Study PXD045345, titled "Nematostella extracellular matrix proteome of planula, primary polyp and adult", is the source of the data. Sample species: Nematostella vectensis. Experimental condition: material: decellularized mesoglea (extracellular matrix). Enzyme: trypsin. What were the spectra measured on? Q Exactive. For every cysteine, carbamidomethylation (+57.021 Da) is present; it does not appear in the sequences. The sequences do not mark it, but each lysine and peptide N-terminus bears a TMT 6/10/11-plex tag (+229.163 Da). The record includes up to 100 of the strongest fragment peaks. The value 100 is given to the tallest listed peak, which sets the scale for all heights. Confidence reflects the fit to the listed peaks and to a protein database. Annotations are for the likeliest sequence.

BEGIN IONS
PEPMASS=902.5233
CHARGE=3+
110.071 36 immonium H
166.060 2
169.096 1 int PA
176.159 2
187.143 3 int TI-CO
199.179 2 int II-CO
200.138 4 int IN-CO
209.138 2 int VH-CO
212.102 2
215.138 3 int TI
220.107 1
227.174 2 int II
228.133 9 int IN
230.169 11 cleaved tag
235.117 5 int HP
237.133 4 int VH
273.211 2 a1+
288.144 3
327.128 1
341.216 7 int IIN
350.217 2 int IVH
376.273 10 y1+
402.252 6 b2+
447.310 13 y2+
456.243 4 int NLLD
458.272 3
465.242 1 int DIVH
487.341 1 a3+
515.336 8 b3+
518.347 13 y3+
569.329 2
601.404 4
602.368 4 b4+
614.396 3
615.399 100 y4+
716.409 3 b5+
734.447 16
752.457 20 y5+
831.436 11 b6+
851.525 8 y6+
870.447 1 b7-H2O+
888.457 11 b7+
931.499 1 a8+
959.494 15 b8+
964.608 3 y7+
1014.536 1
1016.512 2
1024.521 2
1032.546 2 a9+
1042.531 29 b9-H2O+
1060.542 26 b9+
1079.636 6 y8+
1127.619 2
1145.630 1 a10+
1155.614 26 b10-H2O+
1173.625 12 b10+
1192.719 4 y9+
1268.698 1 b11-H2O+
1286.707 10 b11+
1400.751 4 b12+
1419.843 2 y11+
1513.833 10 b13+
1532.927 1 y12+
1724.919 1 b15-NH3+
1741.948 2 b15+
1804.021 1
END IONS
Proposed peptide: ATISNDGATIINLLDIVHPAAK
Confidence: 99%
Mods: only the fixed ones
Elemental formula: C115[13C]8H207N29[15N]2O36
Monoisotopic mass: 2704.5529 Da
Precursor error: -1.8 ppm
Matched intensity: 91%
Backbone bonds with an ion: 20 of 21
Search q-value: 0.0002
Source protein: T-complex protein 1 subunit eta (NEMVEDRAFT_v1g238513, A7RIF0)
Residues: 55-76
Measured neutral mass: 2704.548 Da
Order not fixed by the main ion series: A1-T2